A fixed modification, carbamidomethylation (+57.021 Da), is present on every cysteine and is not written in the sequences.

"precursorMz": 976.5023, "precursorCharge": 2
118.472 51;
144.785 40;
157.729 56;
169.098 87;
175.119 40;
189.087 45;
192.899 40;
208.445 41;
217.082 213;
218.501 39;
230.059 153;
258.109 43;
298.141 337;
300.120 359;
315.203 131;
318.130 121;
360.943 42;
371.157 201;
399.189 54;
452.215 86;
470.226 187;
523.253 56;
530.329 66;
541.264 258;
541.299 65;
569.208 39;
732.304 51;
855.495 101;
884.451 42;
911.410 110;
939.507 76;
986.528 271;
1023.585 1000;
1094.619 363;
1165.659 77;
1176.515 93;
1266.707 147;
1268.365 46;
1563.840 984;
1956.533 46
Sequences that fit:
* SETAPAETAAPAPVEKSPAK, probability 99%
Molecular formula: C84H138N22O31
Theoretical neutral mass: 1950.9898 Da
Precursor mass error: +0.1 ppm
Matched intensity: 78%
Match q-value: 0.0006
Measured neutral mass: 1950.990 Da
Stretches of unproven order: S1-E2, P5-E7, P11-A12, P13-E15, K16-S17, P18-K20
What each peak is: y3 315.203, y5 530.329, y8 855.495, y10 1023.585, y11 1094.619, y12 1165.659, y13 1266.707, y16 1563.840, b2 217.082, b3 318.130, b3-H2O 300.120, b4-H2O 371.157, b10-H2O 911.410, a2 189.087, internal AP 169.098, internal PAE 298.141, internal ETAP 399.189, internal PAETA 470.226, internal PAETAA 541.264, internal PVEKS 541.299

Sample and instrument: Origin (species): Mus musculus. Proteolysis was carried out with trypsin. Recorded on Q Exactive HF. Fragment peaks have been charge-reduced to 1+ wherever their charge could be determined.